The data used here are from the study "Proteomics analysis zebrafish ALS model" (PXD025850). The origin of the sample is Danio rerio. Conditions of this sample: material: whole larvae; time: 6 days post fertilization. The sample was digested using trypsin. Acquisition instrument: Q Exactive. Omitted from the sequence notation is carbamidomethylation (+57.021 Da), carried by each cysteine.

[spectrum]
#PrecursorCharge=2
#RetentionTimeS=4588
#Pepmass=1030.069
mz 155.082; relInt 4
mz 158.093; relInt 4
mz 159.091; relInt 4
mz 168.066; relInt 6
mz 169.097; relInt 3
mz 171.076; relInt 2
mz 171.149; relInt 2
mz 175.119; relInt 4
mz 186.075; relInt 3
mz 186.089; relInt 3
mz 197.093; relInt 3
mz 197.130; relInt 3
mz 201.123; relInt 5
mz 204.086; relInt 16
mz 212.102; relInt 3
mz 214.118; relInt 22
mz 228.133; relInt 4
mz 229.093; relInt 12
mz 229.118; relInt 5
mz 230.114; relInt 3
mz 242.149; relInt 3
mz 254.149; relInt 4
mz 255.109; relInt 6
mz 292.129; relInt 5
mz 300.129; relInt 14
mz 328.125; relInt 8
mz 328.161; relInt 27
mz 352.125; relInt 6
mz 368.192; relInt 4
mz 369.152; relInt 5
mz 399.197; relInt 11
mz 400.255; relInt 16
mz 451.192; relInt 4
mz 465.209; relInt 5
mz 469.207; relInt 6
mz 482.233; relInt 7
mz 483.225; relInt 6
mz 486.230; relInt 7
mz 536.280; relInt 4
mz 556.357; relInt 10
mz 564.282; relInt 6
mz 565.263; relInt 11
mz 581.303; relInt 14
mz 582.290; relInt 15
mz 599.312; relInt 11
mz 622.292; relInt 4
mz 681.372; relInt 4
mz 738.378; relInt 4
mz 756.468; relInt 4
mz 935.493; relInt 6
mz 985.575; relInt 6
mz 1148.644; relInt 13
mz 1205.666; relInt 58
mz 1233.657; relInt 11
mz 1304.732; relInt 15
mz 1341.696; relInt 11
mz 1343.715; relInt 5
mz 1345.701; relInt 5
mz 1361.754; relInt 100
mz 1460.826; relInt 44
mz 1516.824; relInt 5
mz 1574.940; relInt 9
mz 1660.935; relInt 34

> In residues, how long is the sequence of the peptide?
20 residues long.

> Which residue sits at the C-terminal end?
Lysine (K)

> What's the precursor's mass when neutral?
By the relation M = (m/z − 1.00728) × 2, M is 2058.123 Da.

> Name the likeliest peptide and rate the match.
VNNASLVGVGYTQSLRPGVK, probability 99%

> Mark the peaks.
155.082 (internal-PG), 158.093 (internal-NA-CO), 186.089 (internal-NA), 197.093 (b2-NH3), 201.123 (internal-SL), 212.102 (internal-TQ-H2O), 214.118 (b2), 229.093 (internal-NN), 230.114 (internal-TQ), 254.149 (internal-PGV), 300.129 (internal-NNA), 328.161 (b3), 399.197 (b4), 400.255 (y4), 469.207 (b5-NH3), 486.230 (b5), 556.357 (y5), 581.303 (b6-H2O), 582.290 (b6-NH3), 599.312 (b6), 681.372 (y13 2+), 738.378 (b8-NH3), 756.468 (y7), 985.575 (y9), 1148.644 (y10), 1205.666 (y11), 1304.732 (y12), 1361.754 (y13), 1460.826 (y14), 1660.935 (y16)

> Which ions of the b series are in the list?
b2, b3, b4, b5 and b6.

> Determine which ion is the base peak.
What appears at m/z 1361.754 is y13, namely the last 13 residues (GVGYTQSLRPGVK), charge 1+.

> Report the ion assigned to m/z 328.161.
Peak at m/z 328.161, assigned b3: the first 3 residues (VNN), charge 1+.

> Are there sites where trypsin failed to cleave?
None.